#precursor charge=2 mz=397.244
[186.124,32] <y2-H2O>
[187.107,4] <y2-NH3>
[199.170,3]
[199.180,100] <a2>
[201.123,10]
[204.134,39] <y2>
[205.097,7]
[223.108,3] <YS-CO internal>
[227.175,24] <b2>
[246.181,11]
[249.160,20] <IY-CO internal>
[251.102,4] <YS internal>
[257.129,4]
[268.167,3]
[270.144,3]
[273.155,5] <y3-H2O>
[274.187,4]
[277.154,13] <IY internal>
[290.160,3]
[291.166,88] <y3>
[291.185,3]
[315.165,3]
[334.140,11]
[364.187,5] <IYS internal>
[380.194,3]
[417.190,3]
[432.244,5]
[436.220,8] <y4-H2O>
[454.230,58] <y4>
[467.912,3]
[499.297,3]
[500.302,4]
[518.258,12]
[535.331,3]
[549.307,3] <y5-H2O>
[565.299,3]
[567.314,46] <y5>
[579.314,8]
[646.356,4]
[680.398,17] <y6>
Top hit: IIIYSGK (prob. 99%)
Elemental formula: C38H64N8O10; Monoisotopic mass: 792.4745 Da; Matched intensity: 80%; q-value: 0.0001; Protein match: arsenite-transporting ATPase (CT0348, Q8KFH8); Position in protein: 18-24; Taxon: Chlorobaculum tepidum; Observed mass: 792.473 Da

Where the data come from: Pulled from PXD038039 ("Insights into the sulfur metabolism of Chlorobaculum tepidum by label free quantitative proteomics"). Species sampled: Chlorobaculum tepidum TLS. Experimental condition: material: whole cell lysate; time: 40 hours post incubation. The peptides come from proteins digested with trypsin. Which fragmentation method? HCD.